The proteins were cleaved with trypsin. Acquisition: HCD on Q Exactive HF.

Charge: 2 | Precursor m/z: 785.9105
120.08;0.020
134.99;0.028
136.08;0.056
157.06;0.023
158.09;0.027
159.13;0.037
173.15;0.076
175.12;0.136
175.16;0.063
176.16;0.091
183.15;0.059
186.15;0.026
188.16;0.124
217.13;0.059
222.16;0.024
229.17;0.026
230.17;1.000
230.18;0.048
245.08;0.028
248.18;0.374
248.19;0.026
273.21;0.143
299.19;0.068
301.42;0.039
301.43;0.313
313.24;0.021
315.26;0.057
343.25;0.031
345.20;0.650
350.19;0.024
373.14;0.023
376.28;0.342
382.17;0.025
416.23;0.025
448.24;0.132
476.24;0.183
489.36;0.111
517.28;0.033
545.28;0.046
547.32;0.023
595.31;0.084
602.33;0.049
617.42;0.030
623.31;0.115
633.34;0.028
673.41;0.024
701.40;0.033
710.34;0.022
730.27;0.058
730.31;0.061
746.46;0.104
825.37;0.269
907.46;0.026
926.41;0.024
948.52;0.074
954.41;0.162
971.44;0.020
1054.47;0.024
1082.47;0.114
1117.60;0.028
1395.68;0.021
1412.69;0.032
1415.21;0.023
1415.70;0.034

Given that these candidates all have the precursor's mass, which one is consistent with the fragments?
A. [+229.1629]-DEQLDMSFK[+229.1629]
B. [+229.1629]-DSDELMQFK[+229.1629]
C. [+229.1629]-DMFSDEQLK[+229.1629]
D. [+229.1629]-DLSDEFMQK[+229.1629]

Option C, [+229.1629]-DMFSDEQLK[+229.1629]. Matched b and y ions by option: 2 for A, 2 for B, 12 for C and 2 for D.

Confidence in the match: highly likely
Fragment ions:
120.08 → immonium F
230.17 → whole tag
345.20 → b1
373.14 → internal-DEQ
376.28 → y1
448.24 → a2
476.24 → b2
489.36 → y2
595.31 → a3
617.42 → y3
623.31 → b3
710.34 → b4
746.46 → y4
825.37 → b5
926.41 → a6
948.52 → y6
954.41 → b6
1054.47 → a7
1082.47 → b7